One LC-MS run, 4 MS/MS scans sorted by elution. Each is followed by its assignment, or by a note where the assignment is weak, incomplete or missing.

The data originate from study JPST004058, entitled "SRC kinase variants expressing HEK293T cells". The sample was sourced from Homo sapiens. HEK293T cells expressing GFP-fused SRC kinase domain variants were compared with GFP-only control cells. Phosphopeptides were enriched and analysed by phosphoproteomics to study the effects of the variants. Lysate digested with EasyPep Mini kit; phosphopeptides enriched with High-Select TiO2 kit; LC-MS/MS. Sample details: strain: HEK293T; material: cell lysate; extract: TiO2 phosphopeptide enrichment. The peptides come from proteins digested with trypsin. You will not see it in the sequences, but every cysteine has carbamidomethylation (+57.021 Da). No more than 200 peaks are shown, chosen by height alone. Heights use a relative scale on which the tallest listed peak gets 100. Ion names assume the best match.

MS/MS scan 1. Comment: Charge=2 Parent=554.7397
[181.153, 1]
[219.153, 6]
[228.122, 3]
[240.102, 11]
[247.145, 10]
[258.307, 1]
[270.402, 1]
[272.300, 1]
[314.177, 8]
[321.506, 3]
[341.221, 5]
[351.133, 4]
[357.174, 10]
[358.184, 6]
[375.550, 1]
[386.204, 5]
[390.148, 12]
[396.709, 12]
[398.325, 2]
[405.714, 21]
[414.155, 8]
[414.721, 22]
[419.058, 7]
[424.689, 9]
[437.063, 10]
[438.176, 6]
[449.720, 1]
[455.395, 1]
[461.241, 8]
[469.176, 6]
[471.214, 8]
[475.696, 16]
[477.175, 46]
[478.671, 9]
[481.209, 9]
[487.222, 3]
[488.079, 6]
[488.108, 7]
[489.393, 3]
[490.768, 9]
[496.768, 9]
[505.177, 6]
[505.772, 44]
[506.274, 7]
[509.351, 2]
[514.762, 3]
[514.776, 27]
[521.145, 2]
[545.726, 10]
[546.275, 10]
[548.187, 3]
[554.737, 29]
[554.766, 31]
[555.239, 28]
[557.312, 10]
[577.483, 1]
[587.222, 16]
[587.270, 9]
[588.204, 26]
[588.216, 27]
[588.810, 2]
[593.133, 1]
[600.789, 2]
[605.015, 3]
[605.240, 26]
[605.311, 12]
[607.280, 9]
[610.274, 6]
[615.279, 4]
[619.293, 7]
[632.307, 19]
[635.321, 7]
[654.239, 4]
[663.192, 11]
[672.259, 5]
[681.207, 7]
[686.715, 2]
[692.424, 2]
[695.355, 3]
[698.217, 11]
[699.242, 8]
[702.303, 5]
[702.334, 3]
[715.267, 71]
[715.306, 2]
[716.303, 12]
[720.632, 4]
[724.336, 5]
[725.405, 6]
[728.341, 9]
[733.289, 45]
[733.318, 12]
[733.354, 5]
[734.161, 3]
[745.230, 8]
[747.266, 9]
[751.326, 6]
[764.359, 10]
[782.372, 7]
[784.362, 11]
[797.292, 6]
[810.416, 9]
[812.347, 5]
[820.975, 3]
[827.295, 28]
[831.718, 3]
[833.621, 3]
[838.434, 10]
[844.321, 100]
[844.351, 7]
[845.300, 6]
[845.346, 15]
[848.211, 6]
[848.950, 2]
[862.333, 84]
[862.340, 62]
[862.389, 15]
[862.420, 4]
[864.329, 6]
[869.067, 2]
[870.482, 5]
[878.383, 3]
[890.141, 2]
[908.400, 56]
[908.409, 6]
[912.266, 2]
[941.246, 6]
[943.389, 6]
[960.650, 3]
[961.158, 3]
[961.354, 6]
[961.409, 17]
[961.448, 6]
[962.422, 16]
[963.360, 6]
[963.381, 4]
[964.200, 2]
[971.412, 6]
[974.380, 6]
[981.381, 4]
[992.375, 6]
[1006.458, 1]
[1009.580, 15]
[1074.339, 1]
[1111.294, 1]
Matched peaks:
  219.15 a2
  247.15 b2
  358.18 b3-H2O
  390.15 y2
  477.18 y3
  481.21 y7++
  487.22 b4-NH3
  545.73 precursor-H2O++
  587.22 y4-H2O
  588.20 y4-NH3
  605.24 y4
  615.28 b5-NH3
  632.31 b5
  702.30 b6-NH3
  733.29 y5
  844.32 y6-H2O
  845.30 y6-NH3
  862.33 y6
  943.39 y7-H2O
  961.41 y7
Match: FVEQQSY[Phospho]K, 99%
Error: +1.0 ppm | Neutral mass: 1107.465 Da

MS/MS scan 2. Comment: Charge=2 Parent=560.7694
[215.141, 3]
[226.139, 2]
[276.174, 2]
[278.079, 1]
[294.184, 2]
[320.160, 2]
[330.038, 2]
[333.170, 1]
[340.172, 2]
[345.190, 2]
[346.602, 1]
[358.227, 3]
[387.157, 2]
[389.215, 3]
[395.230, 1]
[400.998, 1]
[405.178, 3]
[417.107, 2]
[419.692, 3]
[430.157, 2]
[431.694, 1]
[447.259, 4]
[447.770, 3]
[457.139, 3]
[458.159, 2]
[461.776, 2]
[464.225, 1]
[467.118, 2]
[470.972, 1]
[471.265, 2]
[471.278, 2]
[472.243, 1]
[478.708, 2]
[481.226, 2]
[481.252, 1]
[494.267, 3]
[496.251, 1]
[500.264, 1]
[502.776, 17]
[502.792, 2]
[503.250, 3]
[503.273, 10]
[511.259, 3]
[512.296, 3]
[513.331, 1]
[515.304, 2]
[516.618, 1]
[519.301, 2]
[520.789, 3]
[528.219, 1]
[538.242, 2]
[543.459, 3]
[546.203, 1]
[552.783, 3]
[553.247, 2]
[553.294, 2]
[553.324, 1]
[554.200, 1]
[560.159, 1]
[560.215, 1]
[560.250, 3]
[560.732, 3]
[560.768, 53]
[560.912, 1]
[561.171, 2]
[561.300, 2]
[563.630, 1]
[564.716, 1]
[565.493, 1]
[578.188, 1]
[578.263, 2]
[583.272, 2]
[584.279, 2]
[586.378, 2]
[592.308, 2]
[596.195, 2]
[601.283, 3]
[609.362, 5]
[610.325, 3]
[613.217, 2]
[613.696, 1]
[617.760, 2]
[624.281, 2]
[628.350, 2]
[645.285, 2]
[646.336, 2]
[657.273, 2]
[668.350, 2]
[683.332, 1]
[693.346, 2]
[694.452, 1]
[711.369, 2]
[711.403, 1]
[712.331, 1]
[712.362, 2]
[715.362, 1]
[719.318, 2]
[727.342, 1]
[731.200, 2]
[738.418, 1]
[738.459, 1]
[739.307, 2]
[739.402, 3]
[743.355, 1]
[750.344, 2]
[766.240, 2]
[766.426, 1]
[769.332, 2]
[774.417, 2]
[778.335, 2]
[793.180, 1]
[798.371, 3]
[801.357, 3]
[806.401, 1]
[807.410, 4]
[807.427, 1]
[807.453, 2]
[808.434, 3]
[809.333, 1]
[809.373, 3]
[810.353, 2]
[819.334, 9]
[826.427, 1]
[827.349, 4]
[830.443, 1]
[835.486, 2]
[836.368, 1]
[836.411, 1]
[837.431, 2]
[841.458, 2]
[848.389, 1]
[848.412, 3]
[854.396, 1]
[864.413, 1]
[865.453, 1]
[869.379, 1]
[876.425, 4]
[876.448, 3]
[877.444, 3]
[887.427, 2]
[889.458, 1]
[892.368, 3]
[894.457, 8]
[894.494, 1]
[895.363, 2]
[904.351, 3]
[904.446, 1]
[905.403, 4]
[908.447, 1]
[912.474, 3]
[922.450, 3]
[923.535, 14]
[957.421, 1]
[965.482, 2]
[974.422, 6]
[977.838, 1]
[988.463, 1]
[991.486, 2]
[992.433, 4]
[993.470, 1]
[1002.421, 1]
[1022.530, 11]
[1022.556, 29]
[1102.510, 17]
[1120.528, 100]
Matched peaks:
  294.18 y2
  395.23 y3
  405.18 b7-H2O++
  478.71 b8-H2O++
  560.77 precursor++
  596.20 b5-NH3
  609.36 y5
  613.22 b5
  807.41 y7-H3PO4
  809.33 b7-H2O
  827.35 b7
  876.45 b8-H3PO4
  877.44 b8-H3PO4 isotope
  894.46 y8-H3PO4
  905.40 y7
  974.42 b8
  992.43 y8
  1120.53 precursor
Match: KSS[Phospho]ETLTFK, 65% or KS[Phospho]SETLTFK, 25%
Neutral mass: 1119.524 Da

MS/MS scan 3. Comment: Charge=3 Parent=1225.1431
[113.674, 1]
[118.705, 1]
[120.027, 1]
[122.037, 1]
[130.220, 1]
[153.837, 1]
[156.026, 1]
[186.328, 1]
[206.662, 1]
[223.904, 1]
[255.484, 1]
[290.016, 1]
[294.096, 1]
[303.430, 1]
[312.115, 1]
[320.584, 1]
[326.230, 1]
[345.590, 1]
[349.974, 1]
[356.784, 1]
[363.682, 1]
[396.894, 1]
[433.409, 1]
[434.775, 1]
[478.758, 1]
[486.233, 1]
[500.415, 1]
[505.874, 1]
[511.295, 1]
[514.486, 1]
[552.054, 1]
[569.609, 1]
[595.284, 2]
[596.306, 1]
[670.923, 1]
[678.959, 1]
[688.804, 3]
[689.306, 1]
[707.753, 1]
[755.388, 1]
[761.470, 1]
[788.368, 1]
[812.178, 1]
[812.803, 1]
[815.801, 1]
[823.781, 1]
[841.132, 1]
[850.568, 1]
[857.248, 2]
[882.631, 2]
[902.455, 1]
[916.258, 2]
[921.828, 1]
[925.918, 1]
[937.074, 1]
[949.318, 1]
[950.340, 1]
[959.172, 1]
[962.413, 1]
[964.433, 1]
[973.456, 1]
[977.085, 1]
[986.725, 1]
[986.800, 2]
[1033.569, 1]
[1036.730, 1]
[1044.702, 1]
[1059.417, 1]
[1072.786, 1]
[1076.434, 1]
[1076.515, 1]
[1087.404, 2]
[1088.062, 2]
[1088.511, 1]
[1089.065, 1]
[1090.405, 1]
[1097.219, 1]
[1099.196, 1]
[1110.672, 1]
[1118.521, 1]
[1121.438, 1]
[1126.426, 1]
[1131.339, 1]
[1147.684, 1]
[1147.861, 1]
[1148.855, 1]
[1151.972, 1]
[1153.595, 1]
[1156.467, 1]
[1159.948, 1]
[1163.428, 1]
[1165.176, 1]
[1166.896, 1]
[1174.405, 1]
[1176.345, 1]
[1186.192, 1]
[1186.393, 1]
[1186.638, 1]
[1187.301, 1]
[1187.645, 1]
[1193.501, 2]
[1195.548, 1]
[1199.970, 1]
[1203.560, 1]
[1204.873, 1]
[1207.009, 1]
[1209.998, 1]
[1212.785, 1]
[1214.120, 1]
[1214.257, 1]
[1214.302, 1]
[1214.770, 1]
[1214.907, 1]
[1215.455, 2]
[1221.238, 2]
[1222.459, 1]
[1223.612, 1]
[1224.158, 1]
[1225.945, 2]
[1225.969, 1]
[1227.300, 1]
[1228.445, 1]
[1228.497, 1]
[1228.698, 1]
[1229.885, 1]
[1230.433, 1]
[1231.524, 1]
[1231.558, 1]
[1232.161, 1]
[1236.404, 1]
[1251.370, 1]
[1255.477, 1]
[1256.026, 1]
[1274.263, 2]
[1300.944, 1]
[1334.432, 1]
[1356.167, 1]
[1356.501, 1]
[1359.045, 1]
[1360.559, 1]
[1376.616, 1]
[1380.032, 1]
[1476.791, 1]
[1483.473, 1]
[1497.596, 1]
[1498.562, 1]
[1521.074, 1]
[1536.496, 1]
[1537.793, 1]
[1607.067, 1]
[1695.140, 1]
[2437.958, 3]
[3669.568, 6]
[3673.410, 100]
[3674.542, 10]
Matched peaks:
  486.23 y4-H2O
  1059.42 y17++
  1090.41 b20-H3PO4++
  1380.03 y23++
  1521.07 b26++
  3673.41 precursor
Match: KGNENQDES[Phospho]QTSASSCDETEIQIS[Phospho]NQEEAER, 15% or KGNENQDESQTS[Phospho]ASSCDETEIQIS[Phospho]NQEEAER, 15% or KGNENQDESQTSAS[Phospho]SCDETEIQIS[Phospho]NQEEAER, 10% or KGNENQDESQT[Phospho]SASSCDETEIQIS[Phospho]NQEEAER, 5%
Neutral mass: 3672.407 Da

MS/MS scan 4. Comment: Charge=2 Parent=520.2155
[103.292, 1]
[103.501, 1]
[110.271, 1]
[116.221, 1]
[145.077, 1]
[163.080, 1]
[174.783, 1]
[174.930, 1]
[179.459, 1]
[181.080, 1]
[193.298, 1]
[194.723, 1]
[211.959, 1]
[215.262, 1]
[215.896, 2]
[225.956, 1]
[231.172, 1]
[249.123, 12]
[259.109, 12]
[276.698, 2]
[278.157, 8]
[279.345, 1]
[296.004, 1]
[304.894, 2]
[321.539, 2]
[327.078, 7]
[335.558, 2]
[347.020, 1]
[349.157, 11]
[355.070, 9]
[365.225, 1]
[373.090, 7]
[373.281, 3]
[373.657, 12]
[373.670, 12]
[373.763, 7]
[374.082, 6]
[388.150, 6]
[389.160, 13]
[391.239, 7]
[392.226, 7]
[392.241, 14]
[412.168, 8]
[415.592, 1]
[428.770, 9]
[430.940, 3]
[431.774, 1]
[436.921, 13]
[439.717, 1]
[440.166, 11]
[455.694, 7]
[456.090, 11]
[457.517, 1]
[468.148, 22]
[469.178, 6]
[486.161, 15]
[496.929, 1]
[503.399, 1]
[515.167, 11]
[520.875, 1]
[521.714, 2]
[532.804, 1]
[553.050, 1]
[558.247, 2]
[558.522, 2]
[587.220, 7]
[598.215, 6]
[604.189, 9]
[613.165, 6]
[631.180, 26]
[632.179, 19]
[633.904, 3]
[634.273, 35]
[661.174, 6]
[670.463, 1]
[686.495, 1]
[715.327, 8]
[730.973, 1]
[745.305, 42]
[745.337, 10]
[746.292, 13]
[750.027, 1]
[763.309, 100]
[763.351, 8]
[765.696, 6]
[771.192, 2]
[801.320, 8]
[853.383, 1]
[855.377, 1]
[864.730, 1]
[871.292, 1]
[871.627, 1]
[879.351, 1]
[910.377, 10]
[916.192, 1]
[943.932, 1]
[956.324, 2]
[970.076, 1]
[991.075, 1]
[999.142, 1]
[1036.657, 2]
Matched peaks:
  249.12 a2
  259.11 b2-H2O
  278.16 y2
  388.15 b3-H2O
  391.24 y3
  455.69 y6++
  631.18 b4-H2O
  632.18 b4-H2O isotope
  634.27 y4
  745.31 y5-H2O
  746.29 y5-NH3
  763.31 y5
  910.38 y6
Match: EFEY[Phospho]LMK, 99%
Error: +3.0 ppm | Neutral mass: 1038.416 Da